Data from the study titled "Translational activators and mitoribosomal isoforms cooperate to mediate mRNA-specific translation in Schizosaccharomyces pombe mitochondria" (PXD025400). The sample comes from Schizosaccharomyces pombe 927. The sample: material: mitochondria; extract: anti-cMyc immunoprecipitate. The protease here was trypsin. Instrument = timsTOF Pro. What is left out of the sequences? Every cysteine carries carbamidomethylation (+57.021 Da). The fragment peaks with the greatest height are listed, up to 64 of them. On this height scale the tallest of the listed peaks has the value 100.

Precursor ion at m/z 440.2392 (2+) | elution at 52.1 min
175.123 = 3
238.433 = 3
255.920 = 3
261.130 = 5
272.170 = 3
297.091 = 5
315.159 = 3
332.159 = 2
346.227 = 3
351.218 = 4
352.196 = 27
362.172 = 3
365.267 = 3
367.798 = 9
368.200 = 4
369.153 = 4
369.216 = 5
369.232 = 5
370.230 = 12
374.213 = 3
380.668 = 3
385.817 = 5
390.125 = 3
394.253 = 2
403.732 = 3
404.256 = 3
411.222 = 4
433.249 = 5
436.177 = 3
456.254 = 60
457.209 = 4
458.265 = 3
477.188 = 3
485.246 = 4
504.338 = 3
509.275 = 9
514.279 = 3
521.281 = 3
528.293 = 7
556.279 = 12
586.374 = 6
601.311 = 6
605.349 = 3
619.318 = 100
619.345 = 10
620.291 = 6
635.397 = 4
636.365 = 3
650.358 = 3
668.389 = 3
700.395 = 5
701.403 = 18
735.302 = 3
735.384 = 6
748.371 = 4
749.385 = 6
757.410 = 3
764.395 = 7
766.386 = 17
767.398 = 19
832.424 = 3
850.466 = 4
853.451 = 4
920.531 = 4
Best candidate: LFYSPPR
Probability correct: 99%
Modifications: none
Elemental formula: C43H62N10O10
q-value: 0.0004
Precursor neutral mass: 878.464 Da
Peak annotations:
619.318	y5
456.254	y4
352.196	y3-NH3
766.386	y6
601.311	y5-H2O
748.371	y6-H2O
272.170	y2